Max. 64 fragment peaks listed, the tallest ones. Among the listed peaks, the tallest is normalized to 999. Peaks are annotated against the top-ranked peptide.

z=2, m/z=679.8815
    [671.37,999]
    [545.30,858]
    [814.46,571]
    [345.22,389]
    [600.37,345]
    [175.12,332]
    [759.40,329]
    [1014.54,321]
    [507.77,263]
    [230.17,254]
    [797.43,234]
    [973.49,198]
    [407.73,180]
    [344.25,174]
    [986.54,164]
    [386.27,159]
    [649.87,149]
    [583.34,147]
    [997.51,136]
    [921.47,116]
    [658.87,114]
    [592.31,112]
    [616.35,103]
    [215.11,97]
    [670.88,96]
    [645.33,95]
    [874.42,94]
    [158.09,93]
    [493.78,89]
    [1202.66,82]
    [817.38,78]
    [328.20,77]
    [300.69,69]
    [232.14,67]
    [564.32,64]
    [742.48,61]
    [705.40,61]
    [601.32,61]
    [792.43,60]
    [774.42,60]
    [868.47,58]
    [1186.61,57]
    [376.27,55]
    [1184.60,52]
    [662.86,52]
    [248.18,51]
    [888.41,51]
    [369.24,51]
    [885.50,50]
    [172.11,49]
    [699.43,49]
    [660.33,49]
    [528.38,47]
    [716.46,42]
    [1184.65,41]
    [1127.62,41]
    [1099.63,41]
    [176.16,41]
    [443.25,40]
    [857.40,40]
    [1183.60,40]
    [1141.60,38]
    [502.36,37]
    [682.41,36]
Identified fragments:
- 175.12: y1 +R
- 232.14: y2 +G
- 345.22: y3 +I
- 545.30: y5 +AE
- 660.33: y6 +D
- 759.40: y7 +V
- 874.42: y8 +D
- 973.49: y9 +V
- 386.27: b1 +(+229.16)-R
- 600.37: b3 +VD
- 699.43: b4 +V
- 814.46: b5 +D
- 407.73: b5++
- 885.50: b6 +A
- 443.25: b6++
- 1014.54: b7 +E
- 507.77: b7++
- 1127.62: b8 +I
- 564.32: b8++
- 1184.65: b9 +G
- 158.09: y1-NH3
- 215.11: y2-NH3
- 328.20: y3-NH3
- 857.40: y8-NH3
- 583.34: b3-NH3
- 682.41: b4-NH3
- 797.43: b5-NH3
- 868.47: b6-NH3
- 997.51: b7-NH3
- 986.54: a7
- 1099.63: a8
- 670.88: precursor-H2O++
- 671.37: precursor-NH3++
- 230.17: intact tag
Putative peptide: (+229.16)-RVDVDAEIGR - confident, 99%
Modified residues: a TMT 6/10/11-plex tag on the N-terminus | Matched intensity: 76% | Precursor neutral mass: 1357.748 Da

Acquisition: The sample material stems from Drosophila melanogaster. Conditions of this sample: run type: fraction series; strain: w1118; material: thorax (skeletal muscle), male; mixed conditions: age 1 week and 8 weeks; fraction: 4. Proteolysis: trypsin. Instrument = Orbitrap Fusion; fragmentation = HCD.